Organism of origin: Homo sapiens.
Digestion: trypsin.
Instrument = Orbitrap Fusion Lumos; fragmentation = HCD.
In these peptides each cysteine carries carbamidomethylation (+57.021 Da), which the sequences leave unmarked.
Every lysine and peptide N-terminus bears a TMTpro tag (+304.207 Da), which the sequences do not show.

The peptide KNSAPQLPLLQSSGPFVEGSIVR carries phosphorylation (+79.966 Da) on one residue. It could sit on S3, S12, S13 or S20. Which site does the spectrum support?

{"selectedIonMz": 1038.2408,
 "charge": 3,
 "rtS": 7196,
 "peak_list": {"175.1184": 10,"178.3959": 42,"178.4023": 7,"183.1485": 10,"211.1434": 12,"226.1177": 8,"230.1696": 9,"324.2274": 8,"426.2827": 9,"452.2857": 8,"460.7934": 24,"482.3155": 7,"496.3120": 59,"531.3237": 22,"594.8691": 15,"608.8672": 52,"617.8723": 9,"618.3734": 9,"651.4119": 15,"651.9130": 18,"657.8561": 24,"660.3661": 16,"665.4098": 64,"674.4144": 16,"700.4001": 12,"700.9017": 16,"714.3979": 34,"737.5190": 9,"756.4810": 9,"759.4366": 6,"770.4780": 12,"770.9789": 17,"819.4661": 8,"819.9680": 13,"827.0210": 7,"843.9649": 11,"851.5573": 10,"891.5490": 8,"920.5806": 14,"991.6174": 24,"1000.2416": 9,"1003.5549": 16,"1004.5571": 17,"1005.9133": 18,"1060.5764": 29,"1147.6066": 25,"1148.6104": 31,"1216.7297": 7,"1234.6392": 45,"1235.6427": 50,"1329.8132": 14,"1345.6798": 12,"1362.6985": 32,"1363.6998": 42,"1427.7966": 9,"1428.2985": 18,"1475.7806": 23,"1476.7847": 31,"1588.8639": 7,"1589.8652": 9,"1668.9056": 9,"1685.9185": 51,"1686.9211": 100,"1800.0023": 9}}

The signal assigned to b7++ at 714.3979, y12 at 1234.6392 and y16 at 1685.9185 is compatible with S3 and not with S12. The ions b7++ at 714.3979, y12 at 1234.6392 and y16 at 1685.9185 fit S3 and not S13. Supporting ion data: b7++ at 714.3979, y12 at 1234.6392 and y16 at 1685.9185. Fit: S3, not S20. S3 is the site: KNS[Phospho]APQLPLLQSSGPFVEGSIVR.

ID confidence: 99%
Labelled peaks:
- y1, 175.12
- internal-LP-CO, 183.15
- internal-LP, 211.14
- internal-PQ, 226.12
- internal-LPL, 324.23
- b2++, 426.28
- internal-QLPL, 452.29
- b3-H3PO4++, 460.79
- b4-H3PO4++, 496.31
- y5, 531.32
- b6-H3PO4++, 608.87
- b6++, 657.86
- y6, 660.37
- b7-H3PO4++, 665.41
- b7++, 714.40
- b1, 737.52
- y7, 759.44
- b9-H3PO4++, 770.48
- b9-H3PO4++ M+1, 770.98
- b9++, 819.47
- b9++ M+1, 819.97
- b10-H3PO4++, 827.02
- b2, 851.56
- b3-H3PO4, 920.58
- b4-H3PO4, 991.62
- y9, 1003.55
- y9 M+1, 1004.56
- y10, 1060.58
- y11, 1147.61
- y11 M+1, 1148.61
- b6-H3PO4, 1216.73
- y12, 1234.64
- y12 M+1, 1235.64
- b7-H3PO4, 1329.81
- y13-NH3, 1345.68
- y13, 1362.70
- y13 M+1, 1363.70
- b7, 1427.80
- y14, 1475.78
- y14 M+1, 1476.78
- y15, 1588.86
- y15 M+1, 1589.87
- y16-NH3, 1668.91
- y16, 1685.92
- y16 M+1, 1686.92